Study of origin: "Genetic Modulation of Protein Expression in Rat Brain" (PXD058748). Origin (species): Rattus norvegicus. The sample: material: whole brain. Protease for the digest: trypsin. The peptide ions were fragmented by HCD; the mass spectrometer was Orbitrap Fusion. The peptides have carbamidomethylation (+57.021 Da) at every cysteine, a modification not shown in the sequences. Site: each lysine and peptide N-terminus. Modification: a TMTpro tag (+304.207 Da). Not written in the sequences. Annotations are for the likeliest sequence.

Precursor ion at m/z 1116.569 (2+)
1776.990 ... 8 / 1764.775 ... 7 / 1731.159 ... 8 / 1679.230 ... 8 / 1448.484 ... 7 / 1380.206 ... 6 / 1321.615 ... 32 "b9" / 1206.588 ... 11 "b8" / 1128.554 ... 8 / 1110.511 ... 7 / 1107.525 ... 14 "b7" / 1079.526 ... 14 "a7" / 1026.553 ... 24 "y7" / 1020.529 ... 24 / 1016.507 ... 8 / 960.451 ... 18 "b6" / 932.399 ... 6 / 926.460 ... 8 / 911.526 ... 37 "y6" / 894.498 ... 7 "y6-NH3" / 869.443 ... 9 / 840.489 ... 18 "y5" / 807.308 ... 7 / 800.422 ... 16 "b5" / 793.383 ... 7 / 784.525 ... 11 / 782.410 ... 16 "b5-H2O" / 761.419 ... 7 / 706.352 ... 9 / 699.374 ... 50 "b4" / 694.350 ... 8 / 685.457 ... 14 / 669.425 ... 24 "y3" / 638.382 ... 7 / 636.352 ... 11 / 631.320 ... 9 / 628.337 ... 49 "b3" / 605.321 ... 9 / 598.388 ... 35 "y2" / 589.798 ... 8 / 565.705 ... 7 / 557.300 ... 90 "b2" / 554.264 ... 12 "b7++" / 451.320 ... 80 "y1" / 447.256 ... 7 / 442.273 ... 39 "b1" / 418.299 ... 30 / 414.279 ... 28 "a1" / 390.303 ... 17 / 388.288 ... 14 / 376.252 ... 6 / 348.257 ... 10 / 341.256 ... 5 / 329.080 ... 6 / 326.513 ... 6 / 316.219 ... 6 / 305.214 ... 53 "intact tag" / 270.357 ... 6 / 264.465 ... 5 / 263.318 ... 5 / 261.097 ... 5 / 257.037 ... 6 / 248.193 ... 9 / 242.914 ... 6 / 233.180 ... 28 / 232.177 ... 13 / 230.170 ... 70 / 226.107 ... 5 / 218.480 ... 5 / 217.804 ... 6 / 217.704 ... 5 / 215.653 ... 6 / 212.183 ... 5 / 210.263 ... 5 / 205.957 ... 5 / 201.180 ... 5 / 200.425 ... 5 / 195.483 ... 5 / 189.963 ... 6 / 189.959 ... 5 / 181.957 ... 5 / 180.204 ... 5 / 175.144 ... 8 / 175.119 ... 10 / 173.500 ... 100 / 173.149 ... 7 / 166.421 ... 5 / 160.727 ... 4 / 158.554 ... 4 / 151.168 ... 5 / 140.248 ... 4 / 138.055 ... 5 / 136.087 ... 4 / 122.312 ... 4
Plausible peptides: {"HDAATCFVDAGNAFK": 0.99}
Mods: only the fixed ones | Elemental formula: C86[13C]14H152N22[15N]4O29S | Monoisotopic mass: 2231.1290 Da | Explained intensity: 48% | Backbone bonds with an ion: 13 of 14 | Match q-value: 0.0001 | Protein: Alpha-soluble NSF attachment protein (Napa, P54921) | Protein's organism: Rattus norvegicus | Order not shown by the fragments: G11-N12